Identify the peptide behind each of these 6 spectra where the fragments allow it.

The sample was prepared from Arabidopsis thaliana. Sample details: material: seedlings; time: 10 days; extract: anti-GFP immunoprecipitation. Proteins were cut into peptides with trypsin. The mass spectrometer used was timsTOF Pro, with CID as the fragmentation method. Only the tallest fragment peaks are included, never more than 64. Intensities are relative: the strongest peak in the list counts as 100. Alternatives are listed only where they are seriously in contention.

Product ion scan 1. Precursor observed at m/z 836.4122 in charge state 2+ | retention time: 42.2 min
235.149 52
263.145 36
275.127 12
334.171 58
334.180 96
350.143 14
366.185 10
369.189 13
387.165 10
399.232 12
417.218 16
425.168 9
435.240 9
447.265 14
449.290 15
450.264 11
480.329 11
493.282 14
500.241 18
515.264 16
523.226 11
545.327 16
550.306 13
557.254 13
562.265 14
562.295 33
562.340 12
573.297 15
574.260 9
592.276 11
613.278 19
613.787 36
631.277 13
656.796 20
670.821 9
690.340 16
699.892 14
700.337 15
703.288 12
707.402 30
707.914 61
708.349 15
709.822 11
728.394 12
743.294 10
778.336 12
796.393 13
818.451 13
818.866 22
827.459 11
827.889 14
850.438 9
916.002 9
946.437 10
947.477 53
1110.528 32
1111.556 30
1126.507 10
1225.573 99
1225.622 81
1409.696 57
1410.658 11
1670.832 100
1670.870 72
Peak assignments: y8 (947.48), y10 +DY (1225.57), y12 +AL (1409.70), b2 +YV (263.15), b3 +A (334.18), b4 +L (447.27), b5 +D (562.30), a2 (235.15), int(EQEL) (500.24)
Best match: YVALDYEQELETAK (prob. 0.80)
Observed mass: 1670.810 Da

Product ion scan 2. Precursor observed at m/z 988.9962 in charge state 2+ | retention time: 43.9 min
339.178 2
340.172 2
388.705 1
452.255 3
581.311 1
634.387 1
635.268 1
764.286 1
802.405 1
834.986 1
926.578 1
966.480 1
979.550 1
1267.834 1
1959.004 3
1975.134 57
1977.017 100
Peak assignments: y6 (802.41), b6 (635.27)
Best match: AEAESFLKEGIQEQLER (prob. 0.60)
Observed mass: 1975.978 Da

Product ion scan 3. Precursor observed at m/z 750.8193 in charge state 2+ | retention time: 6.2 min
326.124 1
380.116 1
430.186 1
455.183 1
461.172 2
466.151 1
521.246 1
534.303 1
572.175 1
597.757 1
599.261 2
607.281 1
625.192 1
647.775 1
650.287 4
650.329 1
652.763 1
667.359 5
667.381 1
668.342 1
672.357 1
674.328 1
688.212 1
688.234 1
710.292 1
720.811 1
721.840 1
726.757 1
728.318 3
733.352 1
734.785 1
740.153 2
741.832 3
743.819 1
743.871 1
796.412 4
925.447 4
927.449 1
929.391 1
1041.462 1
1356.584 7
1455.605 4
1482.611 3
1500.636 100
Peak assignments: y6 (667.36), y8 +EE (925.45), y12^2+ (650.29), y13 +G (1356.58), y6-NH3 (650.33), y11-H2O^2+ (597.76)
Best match: [Carbamidomethyl]-SGSGDDEEGSYGRK (prob. 0.25)
Observed mass: 1499.624 Da

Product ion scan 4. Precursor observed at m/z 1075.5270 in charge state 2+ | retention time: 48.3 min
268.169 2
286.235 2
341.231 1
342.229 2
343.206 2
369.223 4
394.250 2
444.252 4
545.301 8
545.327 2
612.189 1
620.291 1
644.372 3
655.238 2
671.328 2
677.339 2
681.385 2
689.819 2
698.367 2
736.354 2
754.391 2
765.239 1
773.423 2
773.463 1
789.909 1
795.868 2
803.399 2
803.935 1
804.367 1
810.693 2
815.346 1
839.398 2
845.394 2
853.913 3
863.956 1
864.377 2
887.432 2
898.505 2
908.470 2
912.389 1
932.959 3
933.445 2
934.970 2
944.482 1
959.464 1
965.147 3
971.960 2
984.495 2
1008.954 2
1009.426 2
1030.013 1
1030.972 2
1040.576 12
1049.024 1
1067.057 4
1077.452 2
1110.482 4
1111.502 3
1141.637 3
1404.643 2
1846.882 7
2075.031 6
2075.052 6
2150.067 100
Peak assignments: y4 (343.21), y5 +T (444.25), y6 +T (545.30), y7 +V (644.37), y8 +E (773.42), y11 +PGI (1040.58), y12 +T (1141.64), b10 (1110.48), b15^2+ (803.40), b16^2+ +T (853.91), b18^2+ +TG (932.96), b20 +PL (2075.03), y3-H2O (268.17), b16-NH3^2+ (845.39), b18-H2O (1846.88), parent (2150.07)
Best match: TPGHPENFETPGIEVTTGPLG (prob. 0.90)
Modified residues: none | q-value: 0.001 | Observed mass: 2149.039 Da

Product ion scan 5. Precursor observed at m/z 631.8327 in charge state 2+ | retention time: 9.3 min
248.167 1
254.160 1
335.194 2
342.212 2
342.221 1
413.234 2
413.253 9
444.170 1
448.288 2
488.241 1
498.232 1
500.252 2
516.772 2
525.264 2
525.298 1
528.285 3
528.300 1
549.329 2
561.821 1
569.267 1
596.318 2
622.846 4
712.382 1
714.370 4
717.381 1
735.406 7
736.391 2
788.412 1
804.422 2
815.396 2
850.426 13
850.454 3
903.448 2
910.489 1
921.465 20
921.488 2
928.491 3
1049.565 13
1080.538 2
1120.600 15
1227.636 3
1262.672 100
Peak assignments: y2 +TK (248.17), y3 +S (335.19), y4 +I (448.29), y5 +T (549.33), y7 +GE (735.41), y8 +N[Deamidated] (850.43), y9 +A (921.47), y10 +K (1049.57), y11 +A (1120.60), y12^2+ +A (596.32), b4 (342.21), b5 +A (413.25), b6 +N[Deamidated] (528.29), b9 +GET (815.40), b10 +I (928.49), y7-H2O (717.38), y9-H2O (903.45), y10-NH3^2+ (516.77), b10-H2O (910.49), parent-H2O^2+ (622.85), parent (1262.67)
Best match: AAAKAN[Deamidated]GETISTK (prob. 0.99)
Modified residues: deamidation on N6 | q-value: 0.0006 | Taxon: Arabidopsis thaliana | Observed mass: 1261.651 Da

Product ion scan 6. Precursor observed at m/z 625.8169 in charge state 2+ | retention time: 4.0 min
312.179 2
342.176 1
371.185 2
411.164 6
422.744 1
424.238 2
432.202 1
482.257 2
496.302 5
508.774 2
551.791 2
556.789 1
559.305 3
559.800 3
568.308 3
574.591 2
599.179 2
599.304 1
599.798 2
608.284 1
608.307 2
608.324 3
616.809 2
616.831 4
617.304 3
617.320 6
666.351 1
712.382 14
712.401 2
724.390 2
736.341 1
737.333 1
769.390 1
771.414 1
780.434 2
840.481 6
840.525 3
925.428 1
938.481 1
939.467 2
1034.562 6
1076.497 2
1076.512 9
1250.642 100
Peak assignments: y2 +HR (312.18), y4 +IA (496.30), y6 +SE (712.38), y7 +K (840.48), y8 +H[Carbamidomethyl] (1034.56), y9^2+ +T (568.31), b3 +DTH[Carbamidomethyl] (411.16), b8 (939.47), b9 +H (1076.51), y5-NH3 (608.31), y8-H2O^2+ (508.77), y9-H2O^2+ (559.31), y9-NH3^2+ (559.80), b5-H2O (608.28), b6-H2O (737.33), parent-H2O^2+ (616.81), parent-NH3^2+ (617.30), parent (1250.64), int(TH[Carbamidomethyl]K) (424.24)
Best match: DTH[Carbamidomethyl]KSEIAHR (prob. 0.75)
Observed mass: 1249.619 Da